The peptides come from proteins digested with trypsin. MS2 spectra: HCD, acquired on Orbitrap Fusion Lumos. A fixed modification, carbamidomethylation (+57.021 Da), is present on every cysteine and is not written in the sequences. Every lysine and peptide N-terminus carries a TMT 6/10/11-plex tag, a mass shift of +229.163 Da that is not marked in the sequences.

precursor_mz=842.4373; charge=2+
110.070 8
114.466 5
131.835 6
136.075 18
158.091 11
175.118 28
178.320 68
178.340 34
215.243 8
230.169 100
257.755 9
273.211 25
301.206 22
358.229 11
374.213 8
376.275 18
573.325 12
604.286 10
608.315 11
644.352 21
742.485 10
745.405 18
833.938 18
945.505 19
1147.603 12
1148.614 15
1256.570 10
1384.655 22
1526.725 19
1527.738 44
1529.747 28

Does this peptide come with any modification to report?
None to report.

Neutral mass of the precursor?
Take the m/z, subtract 1.00728, multiply what remains by 2, and you get 1682.860 Da.

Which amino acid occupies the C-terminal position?
The residue is arginine (R).

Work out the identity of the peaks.
175.118 y1; 374.213 y4; 608.315 y6; 301.206 b1; 358.229 b2; 573.325 b5; 644.352 b6; 745.405 b7; 945.505 b9; 1147.603 b11; 158.091 y1-NH3; 273.211 a1; 833.938 p-NH3 2+; 136.075 Imm-Y; 230.169 whole tag; 1148.614 b11 iso1

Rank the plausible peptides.
AGAGSATLSMAYAGAR (99%)